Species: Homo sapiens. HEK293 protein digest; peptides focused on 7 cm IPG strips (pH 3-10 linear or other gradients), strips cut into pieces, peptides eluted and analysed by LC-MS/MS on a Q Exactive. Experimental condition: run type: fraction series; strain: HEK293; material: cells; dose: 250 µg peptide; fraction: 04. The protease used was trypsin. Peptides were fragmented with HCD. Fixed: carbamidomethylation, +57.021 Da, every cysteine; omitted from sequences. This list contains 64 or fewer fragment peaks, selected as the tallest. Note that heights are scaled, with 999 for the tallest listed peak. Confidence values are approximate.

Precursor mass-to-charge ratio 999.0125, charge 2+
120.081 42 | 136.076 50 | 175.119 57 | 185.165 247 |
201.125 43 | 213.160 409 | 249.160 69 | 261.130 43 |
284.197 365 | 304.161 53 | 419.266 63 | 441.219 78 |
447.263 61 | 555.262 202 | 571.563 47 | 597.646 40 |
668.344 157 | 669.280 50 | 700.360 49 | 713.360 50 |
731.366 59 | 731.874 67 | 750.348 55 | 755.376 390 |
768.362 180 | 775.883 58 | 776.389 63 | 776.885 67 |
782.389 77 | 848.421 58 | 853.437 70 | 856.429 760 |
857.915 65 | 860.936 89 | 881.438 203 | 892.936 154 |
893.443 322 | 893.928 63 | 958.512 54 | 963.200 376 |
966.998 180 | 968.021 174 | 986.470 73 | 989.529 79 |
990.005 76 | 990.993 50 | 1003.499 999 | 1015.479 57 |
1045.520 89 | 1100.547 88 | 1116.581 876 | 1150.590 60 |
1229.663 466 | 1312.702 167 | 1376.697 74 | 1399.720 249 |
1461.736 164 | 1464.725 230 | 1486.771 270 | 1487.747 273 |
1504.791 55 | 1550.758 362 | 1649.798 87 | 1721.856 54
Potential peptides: {"IVAYSSM[Oxidation]ILFTSLNHER": "99%"}
Modified residues: oxidation on M7
Monoisotopic mass: 1996.0088 Da
Error: +0.8 ppm
Protein match: Ataxin-10 (ATXN10, Q9UBB4)
Position in protein: 173-189
Protein's organism: Homo sapiens
Residues the ladder does not order: I1-V2
Annotated peaks: {"y(8)": 1003.499, "y(9)": 1116.581, "y(7)": 856.429, "y(10)": 1229.663, "b(2)": 213.160, "y(6)": 755.376, "b(3)": 284.197, "y(13)": 1550.758, "y(15)^2+ isotope": 893.443, "y(13)-CH4SO": 1486.771, "a(2)": 185.165, "b(8)": 881.438, "y(4)": 555.262, "b(7)": 768.362, "y(11)-CH4SO": 1312.702, "y(5)": 668.344, "y(15)^2+": 892.936, "y(15)-CH4SO^2+": 860.936, "y(3)": 441.219, "parent-H2O^2+": 990.005, "y(11)": 1376.697, "y(8)-NH3": 986.470, "y(13)^2+ 2nd isotope": 776.885, "a(4)": 419.266, "y(13)^2+ isotope": 776.389, "b(4)": 447.263, "y(13)^2+": 775.883, "y(14)-H2O^2+": 848.421, "y(1)": 175.119, "b(7)-H2O": 750.348, "y(2)": 304.161, "imm(Y)": 136.076, "internal SL": 201.125, "imm(F)": 120.081}